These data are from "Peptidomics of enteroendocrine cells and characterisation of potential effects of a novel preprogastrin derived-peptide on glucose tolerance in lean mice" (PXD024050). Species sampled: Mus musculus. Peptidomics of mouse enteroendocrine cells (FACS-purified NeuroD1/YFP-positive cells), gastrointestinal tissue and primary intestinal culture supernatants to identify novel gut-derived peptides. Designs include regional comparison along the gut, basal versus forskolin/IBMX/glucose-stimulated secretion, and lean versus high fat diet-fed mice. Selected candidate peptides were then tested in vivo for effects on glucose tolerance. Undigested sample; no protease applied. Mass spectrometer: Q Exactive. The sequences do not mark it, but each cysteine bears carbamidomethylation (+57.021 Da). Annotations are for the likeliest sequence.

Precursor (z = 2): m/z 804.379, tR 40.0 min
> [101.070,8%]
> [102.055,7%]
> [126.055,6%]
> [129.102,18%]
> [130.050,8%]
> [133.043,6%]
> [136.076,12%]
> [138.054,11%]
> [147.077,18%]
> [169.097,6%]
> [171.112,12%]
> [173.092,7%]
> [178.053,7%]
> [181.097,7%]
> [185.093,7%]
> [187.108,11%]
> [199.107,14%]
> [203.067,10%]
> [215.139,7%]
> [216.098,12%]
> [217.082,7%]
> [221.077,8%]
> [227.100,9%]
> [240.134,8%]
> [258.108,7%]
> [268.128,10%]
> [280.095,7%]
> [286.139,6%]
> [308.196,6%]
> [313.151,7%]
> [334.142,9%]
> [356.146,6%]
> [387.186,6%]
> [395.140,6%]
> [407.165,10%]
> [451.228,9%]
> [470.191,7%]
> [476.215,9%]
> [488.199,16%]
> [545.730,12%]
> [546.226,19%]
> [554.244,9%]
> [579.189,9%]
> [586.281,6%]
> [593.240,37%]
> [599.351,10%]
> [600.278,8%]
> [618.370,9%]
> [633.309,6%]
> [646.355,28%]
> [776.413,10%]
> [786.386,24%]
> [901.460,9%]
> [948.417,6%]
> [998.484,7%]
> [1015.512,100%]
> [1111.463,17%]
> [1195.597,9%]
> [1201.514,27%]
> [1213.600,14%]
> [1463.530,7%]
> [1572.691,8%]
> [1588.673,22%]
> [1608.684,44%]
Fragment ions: 221.077 y2+ +DS, 395.140 y4+ +SS, 593.240 y6+ +PT, 599.351 b5+, 901.460 b9+, 1015.512 b10+ +N, 1213.600 b12+ +PT, 203.067 y2-H2O+, 998.484 b10-NH3+, 1195.597 b12-H2O+, 216.098 internal GGT, 268.128 internal PTS-H2O, 286.139 internal PTS, 313.151 internal TNP, 387.186 internal LESG, 488.199 internal PTSSD, 102.055 imm E
Best match: LSRLESGGTNPTSSDS (prob. 90%)
Modified residues: none | Formula: C63H106N20O29 | Bonds covered: 5 of 15 | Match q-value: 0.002 | Protein's organism: Mus musculus | Measured neutral mass: 1606.743 Da